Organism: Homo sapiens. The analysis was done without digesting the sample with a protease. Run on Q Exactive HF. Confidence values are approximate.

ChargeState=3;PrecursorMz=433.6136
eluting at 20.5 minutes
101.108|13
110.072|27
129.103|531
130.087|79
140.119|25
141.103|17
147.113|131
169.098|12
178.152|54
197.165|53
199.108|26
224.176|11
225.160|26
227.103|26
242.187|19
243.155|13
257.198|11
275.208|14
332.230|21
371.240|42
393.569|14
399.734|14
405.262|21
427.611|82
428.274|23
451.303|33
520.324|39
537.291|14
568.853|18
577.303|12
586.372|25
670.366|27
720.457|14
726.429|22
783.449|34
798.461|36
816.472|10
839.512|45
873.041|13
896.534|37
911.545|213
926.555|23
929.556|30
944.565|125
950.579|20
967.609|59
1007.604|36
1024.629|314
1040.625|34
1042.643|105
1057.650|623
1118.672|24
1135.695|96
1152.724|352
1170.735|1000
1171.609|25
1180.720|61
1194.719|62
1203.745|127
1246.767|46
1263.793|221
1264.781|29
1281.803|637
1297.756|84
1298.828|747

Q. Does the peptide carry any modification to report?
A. No reportable modification.

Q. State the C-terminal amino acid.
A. Lysine, i.e. K.

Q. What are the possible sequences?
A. KLLKRQAEGKK
ID confidence: 99%

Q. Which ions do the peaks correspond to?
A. a1 101.108, y1-18 129.103, y1-17 130.087, y1 147.113, b2-18 224.176, b2-17 225.160, b2 242.187, y2-18 257.198, y2 275.208, y3 332.230, y7-18^2+ 399.734, precursor-18^3+ 427.611, y9-18^2+ 520.324, y7-18 798.461, y7 816.472, y8-18 926.555, y8 944.565, b8-17 950.579, b8 967.609, b9-17 1007.604, b9 1024.629, y9-17 1040.625, y9 1057.650, b10-17 1135.695, b10 1152.724, y10 1170.735, precursor 1298.828